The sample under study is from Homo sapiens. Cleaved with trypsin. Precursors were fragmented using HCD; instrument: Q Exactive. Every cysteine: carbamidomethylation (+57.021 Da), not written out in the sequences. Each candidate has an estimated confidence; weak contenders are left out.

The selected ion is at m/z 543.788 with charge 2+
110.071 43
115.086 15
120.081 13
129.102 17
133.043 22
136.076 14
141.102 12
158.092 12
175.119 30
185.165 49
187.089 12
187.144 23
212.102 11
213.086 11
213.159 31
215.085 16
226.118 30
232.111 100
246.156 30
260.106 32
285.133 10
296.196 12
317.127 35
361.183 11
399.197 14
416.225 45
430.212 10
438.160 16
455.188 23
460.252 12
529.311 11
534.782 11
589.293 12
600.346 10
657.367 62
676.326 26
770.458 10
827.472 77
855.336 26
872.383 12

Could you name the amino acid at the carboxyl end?
Arginine, R.

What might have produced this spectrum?
CVGLGAIPSGR
Est. probability: 0.99
Competing matches: none

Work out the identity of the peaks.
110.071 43 ?
115.086 15 ?
120.081 13 ?
129.102 17 ?
133.043 22 a1
136.076 14 ?
141.102 12 ?
158.092 12 y1-NH3
175.119 30 y1
185.165 49 ?
187.089 12 ?
187.144 23 ?
212.102 11 ?
213.086 11 ?
213.159 31 ?
215.085 16 ?
226.118 30 ?
232.111 100 a2
246.156 30 ?
260.106 32 b2
285.133 10 ?
296.196 12 ?
317.127 35 b3
361.183 11 ?
399.197 14 y4-NH3
416.225 45 y4
430.212 10 b4
438.160 16 ?
455.188 23 ?
460.252 12 ?
529.311 11 y5
534.782 11 precursor-H2O++
589.293 12 ?
600.346 10 y6
657.367 62 y7
676.326 26 ?
770.458 10 y8
827.472 77 y9
855.336 26 ?
872.383 12 ?

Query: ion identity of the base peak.
m/z 232.111 is identified as a2, representing the first 2 residues (CV), charge 1+, minus CO.

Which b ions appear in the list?
b2, b3 and b4.

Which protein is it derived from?
PHD finger protein 10 (PHF10, Q8WUB8), residues 462 to 472.

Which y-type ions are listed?
y1, y4, y5, y6, y7, y8 and y9.